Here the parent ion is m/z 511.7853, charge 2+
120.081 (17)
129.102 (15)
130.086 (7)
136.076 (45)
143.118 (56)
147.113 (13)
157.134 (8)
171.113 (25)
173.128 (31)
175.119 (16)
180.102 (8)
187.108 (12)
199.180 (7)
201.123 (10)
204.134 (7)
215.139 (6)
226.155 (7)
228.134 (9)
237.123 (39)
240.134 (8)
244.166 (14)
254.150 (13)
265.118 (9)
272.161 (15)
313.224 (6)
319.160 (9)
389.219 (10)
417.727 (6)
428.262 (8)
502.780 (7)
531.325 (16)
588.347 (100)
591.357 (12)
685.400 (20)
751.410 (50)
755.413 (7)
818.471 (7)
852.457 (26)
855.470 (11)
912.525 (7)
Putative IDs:
#1 GLTYGGSLVR: 99%
PTMs: none; Theoretical neutral mass: 1021.5556 Da; Precursor error: +0.4 ppm; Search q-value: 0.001; Neutral mass: 1021.556 Da
Marked peaks: y6 = 588.347, a2 = 143.118, y7 = 751.410, immonium Y = 136.076, internal-TY-CO = 237.123, internal-SL-CO = 173.128, y8 = 852.457, b2 = 171.113, y1 = 175.119, y5 = 531.325, b3 = 272.161, a3 = 244.166, b3-H2O = 254.150, internal-SL = 201.123, internal-TY = 265.118, parent-H2O++ = 502.780, y8-H2O++ = 417.727, internal-LT = 215.139

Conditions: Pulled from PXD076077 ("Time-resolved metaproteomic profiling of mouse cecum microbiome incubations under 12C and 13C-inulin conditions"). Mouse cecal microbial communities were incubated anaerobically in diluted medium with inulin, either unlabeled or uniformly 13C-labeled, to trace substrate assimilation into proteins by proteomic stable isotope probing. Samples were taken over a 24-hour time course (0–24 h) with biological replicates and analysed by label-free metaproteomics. Protein digestion was performed with trypsin. Instrument and fragmentation method: Orbitrap Fusion, HCD.